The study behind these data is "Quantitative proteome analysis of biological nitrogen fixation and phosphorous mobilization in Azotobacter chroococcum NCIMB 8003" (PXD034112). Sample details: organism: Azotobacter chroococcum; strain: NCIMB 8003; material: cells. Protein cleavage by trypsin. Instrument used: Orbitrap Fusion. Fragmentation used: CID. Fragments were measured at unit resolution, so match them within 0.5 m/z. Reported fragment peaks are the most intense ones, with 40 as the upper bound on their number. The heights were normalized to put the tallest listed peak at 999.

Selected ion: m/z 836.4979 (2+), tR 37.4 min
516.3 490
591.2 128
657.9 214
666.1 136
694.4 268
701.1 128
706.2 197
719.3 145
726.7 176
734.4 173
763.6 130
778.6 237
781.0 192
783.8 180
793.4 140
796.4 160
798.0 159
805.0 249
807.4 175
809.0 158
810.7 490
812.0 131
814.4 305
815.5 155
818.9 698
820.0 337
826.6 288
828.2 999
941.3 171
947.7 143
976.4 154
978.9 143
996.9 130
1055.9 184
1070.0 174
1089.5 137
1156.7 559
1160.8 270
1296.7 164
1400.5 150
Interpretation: VFLRPGTGKISINNR [probable, 85%]
Modifications: none
Chemical formula: C74H126N24O20
Theoretical neutral mass: 1670.9580 Da
Intensity explained: 14%
Bonds covered: 0 of 14
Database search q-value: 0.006
Observed mass: 1670.981 Da
Fragment ions: 826.6 (y7-18), 516.3 (y4 or b4), 1156.7 (y11 or b11)